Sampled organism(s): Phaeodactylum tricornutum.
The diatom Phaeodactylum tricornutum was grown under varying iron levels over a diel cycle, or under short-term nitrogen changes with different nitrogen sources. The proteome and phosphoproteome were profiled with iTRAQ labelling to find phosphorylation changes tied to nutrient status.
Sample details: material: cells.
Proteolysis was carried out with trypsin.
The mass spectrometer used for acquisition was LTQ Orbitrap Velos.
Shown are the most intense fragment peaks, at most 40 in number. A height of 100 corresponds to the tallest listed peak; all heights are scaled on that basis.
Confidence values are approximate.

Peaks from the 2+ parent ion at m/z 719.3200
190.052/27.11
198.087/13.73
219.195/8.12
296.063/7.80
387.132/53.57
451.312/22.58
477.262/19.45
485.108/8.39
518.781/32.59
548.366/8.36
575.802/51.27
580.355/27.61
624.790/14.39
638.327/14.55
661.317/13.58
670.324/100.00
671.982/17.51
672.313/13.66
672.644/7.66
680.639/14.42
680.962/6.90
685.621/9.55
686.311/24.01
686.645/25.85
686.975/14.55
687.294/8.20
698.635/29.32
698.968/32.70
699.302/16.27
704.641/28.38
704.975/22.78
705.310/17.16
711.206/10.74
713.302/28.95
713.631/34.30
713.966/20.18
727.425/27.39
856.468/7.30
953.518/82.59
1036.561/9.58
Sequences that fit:
1) [Acetyl]-M[Oxidation]NT[Phospho]PEFEK[iTRAQ8plex], high
Modified residues: acetylation on the N-terminus, oxidation on M1, phosphorylation on T3 and an iTRAQ 8-plex tag on K8; Calculated monoisotopic mass: 1436.6202 Da; Mass error: +3.7 ppm; Matched intensity: 54%; Backbone bonds with an ion: 6 of 7; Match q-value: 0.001; From protein: ATPase F1/V1/A1 complex alpha/beta subunit N-terminal domain-containing protein (PTTT1_LOCUS9687, A0A8J9X437); Residues: 1-8; Neutral mass: 1436.625 Da; Residues the ladder does not order: N2-T3
Peak labels: 670.324 is prec-H3PO4++ | 953.518 is y5+ | 387.132 is b3-H3PO4+ | 575.802 is y7-H3PO4++ | 518.781 is y6-H3PO4++ | 580.355 is y2+ | 727.425 is y3+ | 190.052 is b1+ | 451.312 is y1+ | 477.262 is y5++ | 624.790 is y7++ | 711.206 is b5+ | 1036.561 is y6-H3PO4+ | 485.108 is b3+ | 296.063 is internal NT[Phospho] | 856.468 is y4+